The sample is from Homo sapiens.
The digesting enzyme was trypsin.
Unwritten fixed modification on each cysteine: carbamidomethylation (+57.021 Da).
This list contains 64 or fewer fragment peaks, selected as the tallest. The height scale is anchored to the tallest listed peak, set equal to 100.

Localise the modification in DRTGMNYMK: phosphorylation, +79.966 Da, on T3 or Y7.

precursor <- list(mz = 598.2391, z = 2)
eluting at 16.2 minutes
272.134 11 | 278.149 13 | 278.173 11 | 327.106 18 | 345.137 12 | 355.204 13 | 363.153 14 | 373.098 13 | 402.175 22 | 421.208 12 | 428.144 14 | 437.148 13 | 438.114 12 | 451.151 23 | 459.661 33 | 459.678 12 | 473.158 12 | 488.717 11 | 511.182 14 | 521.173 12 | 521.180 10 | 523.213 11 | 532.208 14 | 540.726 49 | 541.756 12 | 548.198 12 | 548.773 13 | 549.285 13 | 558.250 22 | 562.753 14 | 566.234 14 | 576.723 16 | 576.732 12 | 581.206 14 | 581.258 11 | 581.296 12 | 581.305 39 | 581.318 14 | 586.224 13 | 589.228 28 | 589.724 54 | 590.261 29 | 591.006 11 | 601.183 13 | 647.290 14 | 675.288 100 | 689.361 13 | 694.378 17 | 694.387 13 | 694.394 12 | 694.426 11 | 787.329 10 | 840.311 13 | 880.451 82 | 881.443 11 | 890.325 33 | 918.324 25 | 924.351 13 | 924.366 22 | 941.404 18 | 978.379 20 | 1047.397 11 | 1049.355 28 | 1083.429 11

The assignment to Y7 agrees with y(3) at 521.180 and b(6) at 675.288, while the assignment to T3 does not. The modification lies on Y7, hence DRTGMNY[Phospho]MK.

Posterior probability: 95%
What each peak is: b(2) 272.134, y(2) 278.149, b(7)-17^2+ 451.151, b(7)^2+ 459.661, y(3) 521.180, y(8)-17^2+ 532.208, y(8)^2+ 540.726, parent-18^2+ 589.228, parent-17^2+ 589.724, a(6) 647.290, b(6) 675.288, a(7) 890.325, b(7) 918.324, y(7) 924.351, b(8) 1049.355